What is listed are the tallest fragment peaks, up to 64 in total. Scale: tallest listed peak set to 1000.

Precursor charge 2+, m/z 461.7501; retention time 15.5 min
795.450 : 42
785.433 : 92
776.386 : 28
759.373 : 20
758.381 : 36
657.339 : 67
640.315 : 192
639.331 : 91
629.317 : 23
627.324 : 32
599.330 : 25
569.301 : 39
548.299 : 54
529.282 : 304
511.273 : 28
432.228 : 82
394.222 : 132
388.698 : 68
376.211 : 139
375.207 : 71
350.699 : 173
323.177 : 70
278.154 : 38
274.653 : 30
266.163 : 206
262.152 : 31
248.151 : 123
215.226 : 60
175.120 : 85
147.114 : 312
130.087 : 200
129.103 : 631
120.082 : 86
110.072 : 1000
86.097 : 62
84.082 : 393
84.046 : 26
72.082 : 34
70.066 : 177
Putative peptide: HKQPGPMK
Probability correct: 99%
Modifications: none | Precursor mass error: +0.2 ppm | Explained intensity: 85% | Cleavages seen: 7 of 7 | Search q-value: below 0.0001 | From protein: Nuclear receptor corepressor 2 (Ncor2, Q9WU42) | Taxon: Mus musculus | Observed mass: 921.486 Da | Stretches of unproven order: none
Labelled peaks: 147.114 (y1); 278.154 (y2); 375.207 (y3); 432.228 (y4); 529.282 (y5); 657.339 (y6); 785.433 (y7); 266.163 (b2); 394.222 (b3); 548.299 (b5); 274.653 (b5++); 323.177 (b6++); 776.386 (b7); 388.698 (b7++); 129.103 (y1-H2O); 130.087 (y1-NH3); 640.315 (y6-NH3); 248.151 (b2-H2O); 376.211 (b3-H2O); 758.381 (b7-H2O); 759.373 (b7-NH3); 70.066 (immonium P); 84.046 (immonium Q-NH3); 84.082 (immonium K-NH3); 110.072 (immonium H)

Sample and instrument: Organism of origin: Mus musculus. Conditions of this sample: material: nuclear extract; extract: GFP-trap immunoprecipitate. Proteolytic enzyme: trypsin. Instrument used: Q Exactive HF-X. Fragmentation used: HCD.